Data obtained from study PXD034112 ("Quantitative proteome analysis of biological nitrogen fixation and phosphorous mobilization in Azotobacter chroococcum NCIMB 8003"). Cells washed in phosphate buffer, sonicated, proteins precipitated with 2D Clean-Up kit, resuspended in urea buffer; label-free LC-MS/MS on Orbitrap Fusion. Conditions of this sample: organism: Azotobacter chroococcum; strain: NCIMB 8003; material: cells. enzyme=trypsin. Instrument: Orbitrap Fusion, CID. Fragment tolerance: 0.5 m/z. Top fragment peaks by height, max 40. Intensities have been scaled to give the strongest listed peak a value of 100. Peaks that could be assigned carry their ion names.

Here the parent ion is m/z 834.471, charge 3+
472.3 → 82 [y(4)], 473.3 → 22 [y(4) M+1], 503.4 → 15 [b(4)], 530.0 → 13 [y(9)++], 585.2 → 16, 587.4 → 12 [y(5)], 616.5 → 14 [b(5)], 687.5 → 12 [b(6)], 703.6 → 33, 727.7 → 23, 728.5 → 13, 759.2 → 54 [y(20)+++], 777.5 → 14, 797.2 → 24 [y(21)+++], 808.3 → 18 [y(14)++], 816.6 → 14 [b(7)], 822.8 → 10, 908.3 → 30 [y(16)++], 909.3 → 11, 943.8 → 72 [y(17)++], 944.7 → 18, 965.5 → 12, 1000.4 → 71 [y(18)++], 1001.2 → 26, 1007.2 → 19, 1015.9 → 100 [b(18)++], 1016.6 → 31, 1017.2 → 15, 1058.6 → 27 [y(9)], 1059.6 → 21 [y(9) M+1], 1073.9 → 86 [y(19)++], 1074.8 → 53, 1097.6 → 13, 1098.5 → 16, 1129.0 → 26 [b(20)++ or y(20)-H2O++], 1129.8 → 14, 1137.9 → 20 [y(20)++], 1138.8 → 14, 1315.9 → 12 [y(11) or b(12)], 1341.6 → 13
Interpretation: INKFLAEASLVEQPFVKDPEVK
Reliability: very strong, 99%
Mods: none
Calculated mass: 2500.3577 Da
Bonds covered: 11 of 21
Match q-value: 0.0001